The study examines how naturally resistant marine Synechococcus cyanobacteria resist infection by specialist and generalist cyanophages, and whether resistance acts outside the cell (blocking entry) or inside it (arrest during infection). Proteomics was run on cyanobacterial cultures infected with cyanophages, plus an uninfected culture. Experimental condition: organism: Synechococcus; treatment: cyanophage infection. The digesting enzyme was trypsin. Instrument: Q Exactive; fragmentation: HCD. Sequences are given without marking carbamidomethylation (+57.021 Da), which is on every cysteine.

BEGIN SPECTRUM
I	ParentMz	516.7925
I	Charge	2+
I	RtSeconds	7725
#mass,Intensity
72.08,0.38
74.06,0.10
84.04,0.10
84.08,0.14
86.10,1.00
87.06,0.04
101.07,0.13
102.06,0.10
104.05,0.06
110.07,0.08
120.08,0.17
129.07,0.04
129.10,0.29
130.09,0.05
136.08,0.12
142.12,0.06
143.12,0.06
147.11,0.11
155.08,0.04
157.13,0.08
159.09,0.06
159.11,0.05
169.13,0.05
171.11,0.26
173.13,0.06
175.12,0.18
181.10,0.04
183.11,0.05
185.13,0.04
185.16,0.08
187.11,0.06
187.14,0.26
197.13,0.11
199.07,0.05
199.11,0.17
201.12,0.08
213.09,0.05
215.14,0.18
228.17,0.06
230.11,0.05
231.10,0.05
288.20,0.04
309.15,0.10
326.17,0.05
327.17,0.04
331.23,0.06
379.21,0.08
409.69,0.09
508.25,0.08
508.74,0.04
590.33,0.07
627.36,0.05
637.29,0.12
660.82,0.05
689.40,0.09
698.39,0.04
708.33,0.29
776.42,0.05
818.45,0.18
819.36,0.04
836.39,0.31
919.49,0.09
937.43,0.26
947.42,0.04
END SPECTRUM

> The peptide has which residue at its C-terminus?
Lysine [K].

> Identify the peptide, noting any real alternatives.
LTEVMQALK (prob. 0.99)

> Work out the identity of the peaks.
[(86.10, "immonium L/I"), (72.08, "immonium V"), (129.10, "y1-H2O+"), (187.14, "a2+"), (818.45, "y7+"), (215.14, "b2+"), (84.08, "immonium K-NH3"), (101.07, "immonium Q"), (147.11, "y1+"), (197.13, "b2-H2O+"), (84.04, "immonium E-H2O"), (102.06, "immonium E"), (74.06, "immonium T"), (689.40, "y6+"), (919.49, "y8+"), (590.33, "y5+"), (104.05, "immonium M"), (331.23, "y3+"), (130.09, "y1-NH3+"), (326.17, "b3-H2O+")]

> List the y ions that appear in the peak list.
y1, y3, y5, y6, y7 and y8.

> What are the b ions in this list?
b2.